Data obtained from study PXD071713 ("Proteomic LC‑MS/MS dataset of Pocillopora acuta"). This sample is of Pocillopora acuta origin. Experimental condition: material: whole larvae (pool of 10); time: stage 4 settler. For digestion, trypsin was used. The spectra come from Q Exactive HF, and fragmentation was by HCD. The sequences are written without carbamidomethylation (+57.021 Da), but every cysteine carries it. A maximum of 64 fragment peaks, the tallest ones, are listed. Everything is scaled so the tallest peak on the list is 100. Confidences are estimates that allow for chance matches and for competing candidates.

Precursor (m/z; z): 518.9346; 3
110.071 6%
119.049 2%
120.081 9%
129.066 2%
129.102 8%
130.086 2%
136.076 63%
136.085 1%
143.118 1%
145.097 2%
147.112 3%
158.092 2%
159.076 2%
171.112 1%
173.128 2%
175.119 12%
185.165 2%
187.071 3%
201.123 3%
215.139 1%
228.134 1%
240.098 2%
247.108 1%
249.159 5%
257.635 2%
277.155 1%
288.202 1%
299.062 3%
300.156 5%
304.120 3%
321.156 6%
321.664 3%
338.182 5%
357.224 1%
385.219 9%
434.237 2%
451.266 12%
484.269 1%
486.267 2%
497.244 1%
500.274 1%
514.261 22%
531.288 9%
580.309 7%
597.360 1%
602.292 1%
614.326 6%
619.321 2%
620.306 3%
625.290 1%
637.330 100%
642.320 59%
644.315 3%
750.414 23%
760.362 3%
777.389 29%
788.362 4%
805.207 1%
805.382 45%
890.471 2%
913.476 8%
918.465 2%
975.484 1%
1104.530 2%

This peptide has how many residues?
12 residues in total.

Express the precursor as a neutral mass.
That works out to 1553.782 Da: (m/z − 1.00728) × 3.

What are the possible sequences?
* REVEQYIGELYR (confident, 99%)

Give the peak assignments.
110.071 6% ?
119.049 2% ?
120.081 9% ?
129.066 2% ?
129.102 8% ?
130.086 2% ?
136.076 63% imm(Y)
136.085 1% ?
143.118 1% internal IG-CO
145.097 2% ?
147.112 3% ?
158.092 2% y1-NH3
159.076 2% internal GE-CO
171.112 1% internal IG
173.128 2% ?
175.119 12% y1
185.165 2% ?
187.071 3% internal GE
201.123 3% ?
215.139 1% ?
228.134 1% ?
240.098 2% ?
247.108 1% ?
249.159 5% internal YI-CO
257.635 2% b4²⁺
277.155 1% internal YI
288.202 1% ?
299.062 3% ?
300.156 5% internal IGE
304.120 3% ?
321.156 6% y2-NH3
321.664 3% b5²⁺
338.182 5% y2
357.224 1% a3
385.219 9% b3
434.237 2% y3-NH3
451.266 12% y3
484.269 1% ?
486.267 2% a4
497.244 1% ?
500.274 1% ?
514.261 22% b4
531.288 9% ?
580.309 7% y4
597.360 1% ?
602.292 1% ?
614.326 6% a5
619.321 2% y5-H2O
620.306 3% y5-NH3
625.290 1% b5-NH3
637.330 100% y5
642.320 59% b5
644.315 3% ?
750.414 23% y6
760.362 3% ?
777.389 29% a6
788.362 4% b6-NH3
805.207 1% ?
805.382 45% b6
890.471 2% a7
913.476 8% y7
918.465 2% b7
975.484 1% b8
1104.530 2% b9

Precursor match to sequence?
The calculated m/z equals 518.9352; accordingly, the error equals -1.2 ppm.

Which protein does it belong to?
Glycoside hydrolase family 31 N-terminal domain-containing protein (pdam_00018630, A0A3M6UJQ1, Pocillopora damicornis), residues 1082 to 1093 (other genes whose proteins hold it: 4).

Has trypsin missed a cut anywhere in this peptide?
Yes; the enzyme missed 1, after R1.

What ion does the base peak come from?
m/z 637.330 is assigned as y5, that is, the last 5 residues (GELYR), charge 1+.